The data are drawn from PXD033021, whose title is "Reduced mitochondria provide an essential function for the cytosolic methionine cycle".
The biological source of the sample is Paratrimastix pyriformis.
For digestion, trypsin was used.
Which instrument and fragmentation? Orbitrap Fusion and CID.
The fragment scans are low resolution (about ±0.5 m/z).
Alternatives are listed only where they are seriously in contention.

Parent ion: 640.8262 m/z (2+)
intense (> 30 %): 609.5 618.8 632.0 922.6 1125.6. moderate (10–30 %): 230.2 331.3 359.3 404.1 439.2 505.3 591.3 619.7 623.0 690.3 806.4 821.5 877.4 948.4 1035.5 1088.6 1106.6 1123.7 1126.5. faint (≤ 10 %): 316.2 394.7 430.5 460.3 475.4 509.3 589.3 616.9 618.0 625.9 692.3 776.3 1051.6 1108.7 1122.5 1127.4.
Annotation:
ion	m/z
y4	404.1
y5 +A	475.4
y6 +N	589.3
y7 +T	690.3
y8 +M	821.5
y9 +T	922.6
b1 +[TMT6plex]-E	359.3
b2 +T	460.3
b3 +M	591.3
b4 +T	692.3
b5 +N	806.4
b6 +A	877.4
b7 +A	948.4
b8 +S	1035.5
b9 +A	1106.6
y3-NH3	316.2
b9-H2O	1088.6
a1	331.3
parent-H2O++	632.0
Peptide: [TMT6plex]-ETMTNAASAR
Probability correct: 0.99
Other possibilities: -
Molecular formula: C48[13C]4H90N15[15N]O19S | Calculated monoisotopic mass: 1279.6393 Da | Intensity explained: 51% | Cleavages seen: 9 of 9 | Protein: Glucose-6-phosphate isomerase (GPI, A0SNW8) | Precursor neutral mass: 1279.638 Da | Order taken from the database: none